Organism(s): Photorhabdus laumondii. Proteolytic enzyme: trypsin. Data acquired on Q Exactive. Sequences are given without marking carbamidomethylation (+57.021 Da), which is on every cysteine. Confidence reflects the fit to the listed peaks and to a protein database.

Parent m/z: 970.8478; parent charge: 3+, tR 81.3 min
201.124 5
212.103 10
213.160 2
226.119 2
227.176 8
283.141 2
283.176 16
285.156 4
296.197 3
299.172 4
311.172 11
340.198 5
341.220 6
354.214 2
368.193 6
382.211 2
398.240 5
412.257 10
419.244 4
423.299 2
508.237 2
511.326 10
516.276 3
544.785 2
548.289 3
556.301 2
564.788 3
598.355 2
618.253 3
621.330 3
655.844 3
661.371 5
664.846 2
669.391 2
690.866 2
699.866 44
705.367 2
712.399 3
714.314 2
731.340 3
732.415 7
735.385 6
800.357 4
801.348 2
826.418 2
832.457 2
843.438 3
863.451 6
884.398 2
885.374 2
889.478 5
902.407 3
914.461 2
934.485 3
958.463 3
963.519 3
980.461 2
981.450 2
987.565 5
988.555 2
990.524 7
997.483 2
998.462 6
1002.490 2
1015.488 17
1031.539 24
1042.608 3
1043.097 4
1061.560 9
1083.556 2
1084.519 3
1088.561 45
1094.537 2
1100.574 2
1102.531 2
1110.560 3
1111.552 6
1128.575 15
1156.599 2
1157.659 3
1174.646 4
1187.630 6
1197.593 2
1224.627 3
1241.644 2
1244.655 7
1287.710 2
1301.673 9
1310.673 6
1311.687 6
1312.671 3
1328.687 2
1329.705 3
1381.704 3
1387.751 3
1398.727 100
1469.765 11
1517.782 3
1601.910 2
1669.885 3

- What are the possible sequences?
  IINAVSNMN[Deamidated]GIISLAPGGVGPAMALEMIR (confidence 98%)

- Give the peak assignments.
  int. IS (201.124); int. PGG (212.103); int. APG (226.119); b2 (227.176); int. APGG (283.141); int. NAV (285.156); int. INA (299.172); int. PGGV (311.172); b3 (341.220); int. PGGVG (368.193); int. INAV (398.240); b4 (412.257); y3 (419.244); b5 (511.326); y9 2+ (516.276); y10 2+ (544.785); y4 (548.289); b6 (598.355); y5 (661.371); y14-H2O 2+ (690.866); y14 2+ (699.866); b7 (712.399); y6 (732.415); y15 2+ (735.385); b8-NH3 (826.418); b8 (843.438); y7 (863.451); y8 (934.485); b9 (958.463); b10-H2O (997.483); b10-NH3 (998.462); b10 (1015.488); y9 (1031.539); y10 (1088.561); a11 (1100.574); b11-H2O (1110.560); b11-NH3 (1111.552); b11 (1128.575); y11 (1187.630); b12-NH3 (1224.627); y12 (1244.655); y13 (1301.673); b13-H2O (1310.673); b13-H2O 13C (1311.687); b13-H2O 13C2 (1312.671); b13 (1328.687); b13 13C (1329.705); y14-NH3 (1381.704); y14 (1398.727); y15 (1469.765); y17 (1669.885)

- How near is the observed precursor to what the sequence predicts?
  Against the calculated m/z of 970.8465, the error is +1.3 ppm.

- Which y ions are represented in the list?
  y3, y4, y5, y6, y7, y8, y9, y10, y11, y12, y13, y14, y15 and y17.